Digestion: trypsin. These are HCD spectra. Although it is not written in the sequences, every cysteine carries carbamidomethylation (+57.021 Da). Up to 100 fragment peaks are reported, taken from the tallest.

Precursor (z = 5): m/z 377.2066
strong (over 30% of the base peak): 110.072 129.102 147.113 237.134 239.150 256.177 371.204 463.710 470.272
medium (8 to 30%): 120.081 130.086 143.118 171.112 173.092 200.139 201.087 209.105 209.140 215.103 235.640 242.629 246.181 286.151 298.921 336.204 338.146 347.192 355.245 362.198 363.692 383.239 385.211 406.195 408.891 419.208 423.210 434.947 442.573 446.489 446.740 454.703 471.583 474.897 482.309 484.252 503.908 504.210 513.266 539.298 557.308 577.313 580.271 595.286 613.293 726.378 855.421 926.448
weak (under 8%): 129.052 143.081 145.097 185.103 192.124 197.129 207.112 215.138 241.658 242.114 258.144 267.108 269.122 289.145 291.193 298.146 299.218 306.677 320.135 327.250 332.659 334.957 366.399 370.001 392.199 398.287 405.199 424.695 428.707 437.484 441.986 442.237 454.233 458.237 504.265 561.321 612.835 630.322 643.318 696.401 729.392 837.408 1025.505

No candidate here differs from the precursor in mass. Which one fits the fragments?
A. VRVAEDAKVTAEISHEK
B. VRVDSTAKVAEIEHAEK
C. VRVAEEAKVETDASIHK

Result: B, VRVDSTAKVAEIEHAEK. Count the b and y ions that match: 5 for A, 21 for B and 4 for C.

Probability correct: 99%
Ions assigned:
110.072 Imm-H
120.081 b2-NH3²⁺
129.102 y1-H2O
130.086 y1-NH3
143.118 int. VA-CO
145.097 int. TA-CO
147.113 y1
171.112 int. VA
173.092 int. TA
200.139 int. AK
201.087 int. AE
209.105 int. HA
215.103 int. VD
235.640 b4²⁺
239.150 b2-NH3
242.629 y4²⁺
256.177 b2
258.144 y2-H2O
267.108 int. EH
298.146 y5-H2O²⁺
320.135 int. EHA-H2O
327.250 a3
338.146 int. EHA
347.192 y3
355.245 b3
363.692 y6²⁺
371.204 int. RVD
385.211 y10³⁺
408.891 y11³⁺
419.208 y7-H2O²⁺
442.573 y12³⁺
458.237 int. RVDS
470.272 b4
471.583 y13³⁺
484.252 y4
504.265 y9-H2O²⁺
513.266 y9²⁺
539.298 b5-H2O
557.308 b5
577.313 y10²⁺
595.286 y5-H2O
612.835 y11²⁺
613.293 y5
726.378 y6
729.392 b7
837.408 y7-H2O
855.421 y7